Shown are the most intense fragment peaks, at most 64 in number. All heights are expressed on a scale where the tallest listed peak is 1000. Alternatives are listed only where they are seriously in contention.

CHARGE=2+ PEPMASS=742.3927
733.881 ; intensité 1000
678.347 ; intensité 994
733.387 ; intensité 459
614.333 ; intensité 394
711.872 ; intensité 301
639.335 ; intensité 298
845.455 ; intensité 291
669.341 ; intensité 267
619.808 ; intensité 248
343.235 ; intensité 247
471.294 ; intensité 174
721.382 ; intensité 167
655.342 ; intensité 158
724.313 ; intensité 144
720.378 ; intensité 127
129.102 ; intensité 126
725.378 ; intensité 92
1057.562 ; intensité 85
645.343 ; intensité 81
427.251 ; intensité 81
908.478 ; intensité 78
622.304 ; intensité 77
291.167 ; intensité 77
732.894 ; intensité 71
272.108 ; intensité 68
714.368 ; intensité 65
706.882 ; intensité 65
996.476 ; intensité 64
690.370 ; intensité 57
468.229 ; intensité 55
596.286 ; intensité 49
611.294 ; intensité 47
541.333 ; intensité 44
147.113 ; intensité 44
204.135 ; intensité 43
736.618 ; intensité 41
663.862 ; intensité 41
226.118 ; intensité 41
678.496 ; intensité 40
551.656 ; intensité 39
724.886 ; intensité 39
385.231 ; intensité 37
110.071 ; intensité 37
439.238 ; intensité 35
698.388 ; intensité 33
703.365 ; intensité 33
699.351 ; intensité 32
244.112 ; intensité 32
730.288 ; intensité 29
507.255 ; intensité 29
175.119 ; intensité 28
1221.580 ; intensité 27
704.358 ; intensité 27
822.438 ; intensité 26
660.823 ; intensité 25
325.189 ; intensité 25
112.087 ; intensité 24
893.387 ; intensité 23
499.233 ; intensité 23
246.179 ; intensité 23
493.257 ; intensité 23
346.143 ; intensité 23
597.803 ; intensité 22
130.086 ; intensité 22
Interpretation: RNRPDTVC(+71.04)PQVK (very likely, 90%)
Mods: propionamide on C8
Chemical formula: C61H106N22O19S
Monoisotopic mass: 1482.7725 Da
Precursor error: -1.1 ppm
Source protein: Branched-chain-amino-acid aminotransferase (ilvE, B2UQ25)
Protein's organism: Akkermansia muciniphila
Order taken from the database: R1-R3, P4-D5, T6-V7, P9-Q10
Marked peaks: y1 = 147.113 | y2 = 246.179 | y4 = 471.294 | y5 = 645.343 | y7 = 845.455 | b3 = 427.251 | b5 = 639.335 | b8 2+ = 507.255 | b10 2+ = 619.808 | b11 2+ = 669.341 | y1-H2O = 129.102 | y1-NH3 = 130.086 | y11-H2O 2+ = 655.342 | b5-NH3 = 622.304 | b8-NH3 = 996.476 | b10-NH3 = 1221.580 | b10-NH3 2+ = 611.294 | b11-NH3 2+ = 660.823 | precursor-H2O 2+ = 733.387 | precursor-NH3 2+ = 733.881 | int. PQ = 226.118 | int. C(+71.04)P-CO = 244.112 | int. C(+71.04)P = 272.108 | int. PQV = 325.189 | int. VC(+71.04)PQ = 499.233 | imm(R-NH3) = 112.087

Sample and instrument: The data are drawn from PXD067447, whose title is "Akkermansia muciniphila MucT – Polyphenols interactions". This sample is of Akkermansia muciniphila ATCC BAA-835 origin. Sample details: strain: MucT (ATCC BAA-835); material: cells; medium: basal medium; treatment: vehicle control; time: 12 h. The digesting enzyme was trypsin. MS/MS on Orbitrap Exploris 480, fragmentation by HCD.